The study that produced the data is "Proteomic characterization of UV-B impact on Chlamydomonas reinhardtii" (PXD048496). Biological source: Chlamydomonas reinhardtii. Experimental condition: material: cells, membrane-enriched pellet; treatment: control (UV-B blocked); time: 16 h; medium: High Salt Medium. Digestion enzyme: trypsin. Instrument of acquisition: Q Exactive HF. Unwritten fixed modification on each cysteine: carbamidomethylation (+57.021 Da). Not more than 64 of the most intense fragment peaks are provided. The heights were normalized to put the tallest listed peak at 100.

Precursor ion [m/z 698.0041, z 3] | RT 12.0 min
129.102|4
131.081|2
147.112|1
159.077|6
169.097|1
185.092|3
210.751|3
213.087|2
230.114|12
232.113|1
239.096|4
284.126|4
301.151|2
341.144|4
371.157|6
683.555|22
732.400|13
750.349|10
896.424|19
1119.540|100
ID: SAAAPDASSSKPAADAYANAQK
Match probability: 0.60
Neutral mass: 2090.990 Da
Ions assigned: y1-H2O 129.10, a2 131.08, y1 147.11, b2 159.08, int. AP 169.10, int. PD-CO 185.09, int. PD 213.09, b3 230.11, int. APD 284.13, b4 301.15, int. PDAS 371.16, y18++ 896.42, y11 1119.54